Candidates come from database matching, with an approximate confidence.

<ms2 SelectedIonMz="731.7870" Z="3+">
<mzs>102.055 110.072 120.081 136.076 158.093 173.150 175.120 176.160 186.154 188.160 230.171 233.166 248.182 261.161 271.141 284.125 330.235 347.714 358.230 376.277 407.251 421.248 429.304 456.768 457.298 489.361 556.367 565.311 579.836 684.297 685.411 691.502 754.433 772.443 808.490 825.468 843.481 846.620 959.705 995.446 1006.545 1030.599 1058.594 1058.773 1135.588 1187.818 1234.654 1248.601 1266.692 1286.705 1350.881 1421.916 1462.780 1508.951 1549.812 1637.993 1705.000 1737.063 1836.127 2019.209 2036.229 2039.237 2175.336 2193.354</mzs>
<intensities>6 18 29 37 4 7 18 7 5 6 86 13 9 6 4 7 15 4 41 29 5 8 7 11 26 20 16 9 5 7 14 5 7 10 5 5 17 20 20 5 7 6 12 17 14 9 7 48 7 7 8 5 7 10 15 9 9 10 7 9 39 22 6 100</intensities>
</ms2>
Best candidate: (+229.16)-QVVESAYEVIK(+229.16)LK(+229.16)
Est. probability: 99%
Molecular formula: C93[13C]12H176N19[15N]3O27; Share of listed intensity explained: 61%; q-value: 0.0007; Source protein: L-lactate dehydrogenase A chain (LDHA, P00338); Protein's organism: Homo sapiens; Precursor neutral mass: 2192.339 Da; Stretches of unproven order: none
Fragment annotation: 102.055 immonium E; 136.076 immonium Y; 230.171 whole tag; 330.235 a1; 358.230 b1; 376.277 y1; 429.304 a2; 457.298 b2; 489.361 y2; 556.367 b3; 685.411 b4; 754.433 b5-18; 772.443 b5; 825.468 b6-18; 843.481 b6; 846.620 y3; 959.705 y4; 1006.545 b7; 1058.773 y5; 1135.588 b8; 1187.818 y6; 1234.654 b9; 1350.881 y7; 1421.916 y8; 1508.951 y9; 1637.993 y10; 1705.000 b11; 1737.063 y11; 1836.127 y12; 2193.354 precursor

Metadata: Sampled organism(s): Homo sapiens. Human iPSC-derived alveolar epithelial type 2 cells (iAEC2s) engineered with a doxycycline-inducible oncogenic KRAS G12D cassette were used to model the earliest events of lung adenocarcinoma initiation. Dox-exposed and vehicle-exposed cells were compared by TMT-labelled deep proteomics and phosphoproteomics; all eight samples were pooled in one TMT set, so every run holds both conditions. Recorded for this sample: strain: iPSC line with NKX2-1 GFP and SFTPC tdTomato reporters; material: iPSC-derived alveolar epithelial type 2 cells; genotype: doxycycline-inducible KRAS G12D in AAVS1; extract: whole proteome; tmt mix: doxycycline vs vehicle. The proteins underwent trypsin digestion. Note that the instrument was Q Exactive HF-X. Note that fragments of known charge are reported as if singly charged.